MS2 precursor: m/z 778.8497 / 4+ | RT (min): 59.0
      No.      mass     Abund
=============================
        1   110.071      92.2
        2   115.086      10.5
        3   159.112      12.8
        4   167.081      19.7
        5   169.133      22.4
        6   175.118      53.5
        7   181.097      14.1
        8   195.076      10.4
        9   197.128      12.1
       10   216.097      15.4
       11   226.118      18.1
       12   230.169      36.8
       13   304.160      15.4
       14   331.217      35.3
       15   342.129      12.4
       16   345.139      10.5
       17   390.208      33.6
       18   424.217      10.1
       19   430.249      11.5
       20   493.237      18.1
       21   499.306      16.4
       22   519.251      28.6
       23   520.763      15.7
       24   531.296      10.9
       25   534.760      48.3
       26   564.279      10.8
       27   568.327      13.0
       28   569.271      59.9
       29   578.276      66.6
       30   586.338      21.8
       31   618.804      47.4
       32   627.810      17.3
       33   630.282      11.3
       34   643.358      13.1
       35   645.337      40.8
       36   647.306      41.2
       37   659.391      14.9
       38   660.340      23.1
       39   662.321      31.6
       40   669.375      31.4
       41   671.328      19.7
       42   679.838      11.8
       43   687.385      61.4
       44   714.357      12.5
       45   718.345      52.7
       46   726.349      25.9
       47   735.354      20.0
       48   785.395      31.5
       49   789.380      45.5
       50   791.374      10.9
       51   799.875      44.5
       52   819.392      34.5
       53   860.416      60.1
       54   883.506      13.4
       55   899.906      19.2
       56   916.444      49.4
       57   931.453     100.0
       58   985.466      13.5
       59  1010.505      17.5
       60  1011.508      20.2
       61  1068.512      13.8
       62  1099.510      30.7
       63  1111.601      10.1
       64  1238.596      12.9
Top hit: [+229.1629]-AETEEAAHSVSQEMSVNS[+79.9663]PTAQESQR (very strong, 99%)
Chemical formula: C119[13C]4H200N36[15N]O53PS
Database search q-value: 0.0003
Protein: Zinc finger and BTB domain-containing protein 40 (ZBTB40, Q9NUA8)
Residues: 173-198
Protein's organism: Homo sapiens
Observed mass: 3111.370 Da
Stretches of unproven order: A1-E2, M14-S18, S24-Q25
Annotation: 931.45 b7+ | 110.07 imm(H) | 578.28 b9++ | 860.42 b6+ | 569.27 b9-H2O++ | 175.12 y1+ | 718.35 y6+ | 916.44 y8+ | 534.76 b8++ | 618.80 b10-H2O++ | 789.38 b5+ | 799.88 b13++ | 647.31 y5+ | 230.17 cleaved tag | 819.39 y7+ | 390.21 y3+ | 662.32 b11-H2O++ | 1099.51 y10-H3PO4+ | 519.25 y4+ | 726.35 b12-H2O++ | 660.34 b4+ | 735.35 b12++ | 671.33 b11++ | 899.91 b15-H2O++ | 493.24 y9-H3PO4++ | 627.81 b10++ | 216.10 internal-SQ | 1068.51 b8+ | 985.47 y9-H3PO4+ | 430.25 b2+ | 630.28 y5-NH3+ | 531.30 b3+ | 345.14 internal-SQE

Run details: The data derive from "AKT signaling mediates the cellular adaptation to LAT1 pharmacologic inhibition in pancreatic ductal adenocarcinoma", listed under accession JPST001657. The sample comes from Homo sapiens. The protease used was trypsin. Instrument = Q Exactive.